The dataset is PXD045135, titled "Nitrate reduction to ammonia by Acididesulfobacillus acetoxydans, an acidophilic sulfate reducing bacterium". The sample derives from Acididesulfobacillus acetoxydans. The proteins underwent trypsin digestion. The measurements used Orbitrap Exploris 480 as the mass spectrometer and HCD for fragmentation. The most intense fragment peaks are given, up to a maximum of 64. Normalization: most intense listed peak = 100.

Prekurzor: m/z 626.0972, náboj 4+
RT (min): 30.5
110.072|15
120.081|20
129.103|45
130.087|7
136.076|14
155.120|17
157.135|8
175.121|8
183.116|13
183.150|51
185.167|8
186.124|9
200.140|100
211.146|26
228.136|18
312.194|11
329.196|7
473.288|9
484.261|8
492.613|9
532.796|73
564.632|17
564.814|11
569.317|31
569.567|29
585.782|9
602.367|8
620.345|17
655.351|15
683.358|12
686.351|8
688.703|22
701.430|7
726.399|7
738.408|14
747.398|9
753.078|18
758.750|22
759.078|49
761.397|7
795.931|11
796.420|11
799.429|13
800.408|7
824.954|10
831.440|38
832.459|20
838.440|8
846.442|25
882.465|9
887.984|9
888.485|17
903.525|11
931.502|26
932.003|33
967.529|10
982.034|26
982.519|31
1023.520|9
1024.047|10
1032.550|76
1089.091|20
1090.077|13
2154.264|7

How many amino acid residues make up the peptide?
It contains 22 residues.

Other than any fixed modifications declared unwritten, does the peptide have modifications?
No reportable modification.

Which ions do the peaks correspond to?
y1 (175.121), y4 (473.288), y5 (620.345), y12²⁺ (738.408), y12³⁺ (492.613), y13²⁺ (795.931), y14²⁺ (831.440), y15²⁺ (887.984), y16²⁺ (931.502), y17²⁺ (982.034), y18²⁺ (1032.550), y18³⁺ (688.703), y19²⁺ (1089.091), y19³⁺ (726.399), y20³⁺ (758.750), y20⁴⁺ (569.317), b2 (228.136), y18-NH3²⁺ (1024.047), b14-NH3²⁺ (761.397), a2 (200.140), int PLT (312.194), immonium F (120.081), y20⁴⁺ iso1 (569.567), y20³⁺ iso1 (759.078), y15²⁺ iso1 (888.485), y16²⁺ iso1 (932.003)

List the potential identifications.
NIPLTTSIADLNRETNKFALNR
Confidence in the match: near certain